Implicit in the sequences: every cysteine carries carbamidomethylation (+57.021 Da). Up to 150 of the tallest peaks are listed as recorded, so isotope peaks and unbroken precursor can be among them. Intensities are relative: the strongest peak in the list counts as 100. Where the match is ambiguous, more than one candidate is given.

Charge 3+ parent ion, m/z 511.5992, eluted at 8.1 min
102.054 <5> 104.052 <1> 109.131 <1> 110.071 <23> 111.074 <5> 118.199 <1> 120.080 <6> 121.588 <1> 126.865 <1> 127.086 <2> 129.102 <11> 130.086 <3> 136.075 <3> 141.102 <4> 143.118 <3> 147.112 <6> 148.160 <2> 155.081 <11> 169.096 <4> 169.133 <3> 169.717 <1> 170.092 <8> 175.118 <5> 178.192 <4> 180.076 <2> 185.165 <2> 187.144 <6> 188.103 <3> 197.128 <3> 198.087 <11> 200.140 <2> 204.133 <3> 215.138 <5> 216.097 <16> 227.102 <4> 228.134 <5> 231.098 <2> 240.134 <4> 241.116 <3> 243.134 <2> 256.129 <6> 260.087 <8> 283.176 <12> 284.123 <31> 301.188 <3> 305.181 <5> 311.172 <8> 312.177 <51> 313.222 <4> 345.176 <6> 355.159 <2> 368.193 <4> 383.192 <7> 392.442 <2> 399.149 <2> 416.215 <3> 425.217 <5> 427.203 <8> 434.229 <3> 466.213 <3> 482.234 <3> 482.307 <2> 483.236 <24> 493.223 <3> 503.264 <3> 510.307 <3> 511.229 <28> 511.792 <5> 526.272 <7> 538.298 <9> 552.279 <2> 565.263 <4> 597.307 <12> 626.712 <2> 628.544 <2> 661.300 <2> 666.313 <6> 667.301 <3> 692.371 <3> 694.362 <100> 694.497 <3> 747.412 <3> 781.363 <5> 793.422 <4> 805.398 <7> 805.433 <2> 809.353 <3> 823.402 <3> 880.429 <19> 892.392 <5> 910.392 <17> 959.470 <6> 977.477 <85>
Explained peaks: 102.054 immonium E, 110.071 immonium H, 111.074 immonium H isotope, 127.086 int PG-CO, 141.102 int PA-CO, 155.081 int PG, 169.096 int PA, 175.118 y1, 187.144 int TL-CO, 188.103 a3, 197.128 int TL-H2O, 198.087 b3-H2O, 215.138 int TL, 216.097 b3, 227.102 int EP, 228.134 int LGG, 284.123 int PGE, 311.172 b4-H2O, 312.177 y2, 355.159 int GEPA, 368.193 b5-H2O, 383.192 int PAVD, 425.217 b6-H2O, 427.203 y3, 526.272 y4, 538.298 b7-H2O, 597.307 y5, 692.371 b9-H2O, 694.362 y6, 805.398 y7-H2O, 823.402 y7, 880.429 y8, 959.470 y9-H2O, 977.477 y9
Hits: {"GGTLGGIPGEPAVDHR": "very high, 99%"}
Modified residues: none
Elemental formula: C65H105N21O22
Calculated monoisotopic mass: 1531.7743 Da
Precursor mass error: +1.0 ppm
Share of listed intensity explained: 64%

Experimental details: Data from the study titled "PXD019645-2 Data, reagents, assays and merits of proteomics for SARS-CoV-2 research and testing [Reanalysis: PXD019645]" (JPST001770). The peptides come from proteins digested with trypsin. The data come from Orbitrap Fusion Lumos.